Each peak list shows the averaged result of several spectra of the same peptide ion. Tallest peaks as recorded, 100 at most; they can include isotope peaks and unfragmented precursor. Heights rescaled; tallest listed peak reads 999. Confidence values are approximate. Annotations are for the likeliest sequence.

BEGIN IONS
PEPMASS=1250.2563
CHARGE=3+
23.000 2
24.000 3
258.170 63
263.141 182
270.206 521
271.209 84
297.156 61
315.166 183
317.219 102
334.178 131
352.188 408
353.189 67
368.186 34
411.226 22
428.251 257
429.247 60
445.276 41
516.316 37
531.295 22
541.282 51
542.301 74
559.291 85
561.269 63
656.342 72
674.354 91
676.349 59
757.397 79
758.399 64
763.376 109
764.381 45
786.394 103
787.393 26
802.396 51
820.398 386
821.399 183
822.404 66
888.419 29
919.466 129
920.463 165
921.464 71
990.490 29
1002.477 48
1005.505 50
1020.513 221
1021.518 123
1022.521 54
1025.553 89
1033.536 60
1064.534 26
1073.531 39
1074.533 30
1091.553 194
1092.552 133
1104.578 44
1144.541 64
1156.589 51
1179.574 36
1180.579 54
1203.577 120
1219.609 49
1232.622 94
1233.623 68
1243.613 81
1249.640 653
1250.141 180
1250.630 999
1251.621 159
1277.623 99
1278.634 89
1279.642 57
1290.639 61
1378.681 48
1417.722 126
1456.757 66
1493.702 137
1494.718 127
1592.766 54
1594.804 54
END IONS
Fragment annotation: y3 (317.219), y4 (445.276), y5 (516.316), y6 (676.349), y7 (763.376), y8 (820.398), y9 (919.466), y10 (1020.513), y11 (1091.553), y12 (1277.623), y13 (1378.681), y14 (1493.702), y15 (1592.766), b3 (315.166), b4 (428.251), b5 (559.291), b6 (656.342), b9 (1005.505), b12 (1290.639), y8-H2O (802.396), y11-H2O (1073.531), b3-H2O (297.156), b4-NH3 (411.226), b5-H2O (541.282), b8-H2O (888.419), a5 (531.295), internal-YV (263.141), internal-AYV (334.178), b4 M+1 (429.247), y7 M+1 (764.381), y8 M+1 (821.399), y8 M+2 (822.404), y10 M+1 (1021.518), y10 M+2 (1022.521), y11-H2O M+1 (1074.533), y11 M+1 (1092.552), y12 M+1 (1278.634), y12 M+2 (1279.642), y14 M+1 (1494.718)
Call: NTVLMPSYVN[+0.9840]IGAYVDEGTMVDTWATVGSC[+57.0215]AQIGK
Match probability: 99%
PTMs: deamidation on N10 and carbamidomethylation on C30 | Elemental formula: C163H254N40O55S3 | Calculated monoisotopic mass: 3747.7470 Da | Explained intensity: 43% | Backbone bonds with an ion: 19 of 34 | From protein: 2,3,4,5-tetrahydropyridine-2,6-dicarboxylate N-succinyltransferase (dapD, P0A9D8)

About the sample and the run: Derived from Escherichia coli. The spectra were recorded with HCD fragmentation.